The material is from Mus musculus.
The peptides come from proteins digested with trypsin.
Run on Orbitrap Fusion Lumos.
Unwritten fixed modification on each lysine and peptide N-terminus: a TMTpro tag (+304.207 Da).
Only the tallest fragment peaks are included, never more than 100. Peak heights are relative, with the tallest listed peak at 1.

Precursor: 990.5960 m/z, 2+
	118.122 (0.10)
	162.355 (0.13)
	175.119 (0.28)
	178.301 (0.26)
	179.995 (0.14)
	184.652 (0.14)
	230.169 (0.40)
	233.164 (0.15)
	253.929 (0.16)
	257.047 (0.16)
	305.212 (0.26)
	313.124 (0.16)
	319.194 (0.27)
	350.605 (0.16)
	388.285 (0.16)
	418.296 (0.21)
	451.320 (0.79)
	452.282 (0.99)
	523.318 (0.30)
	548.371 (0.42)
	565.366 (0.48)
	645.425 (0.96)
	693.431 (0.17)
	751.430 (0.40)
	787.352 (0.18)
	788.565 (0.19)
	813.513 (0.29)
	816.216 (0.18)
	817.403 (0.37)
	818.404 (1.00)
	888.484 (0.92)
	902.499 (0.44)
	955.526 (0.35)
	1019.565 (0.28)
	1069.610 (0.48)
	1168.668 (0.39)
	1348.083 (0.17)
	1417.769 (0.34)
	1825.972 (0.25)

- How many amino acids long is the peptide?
  13 amino acid residues.

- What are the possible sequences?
  - FALDFGLVPAPPK: secure, 99%

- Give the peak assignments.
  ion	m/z
tag ion	305.212
y1	451.320
b1	452.282
b2	523.318
y2	548.371
y3	645.425
b4	751.430
y5	813.513
b6	955.526

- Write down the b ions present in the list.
  b1, b2, b4 and b6.

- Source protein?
  Trans-L-3-hydroxyproline dehydratase (L3hypdh, Q9CXA2), residues 114 to 126.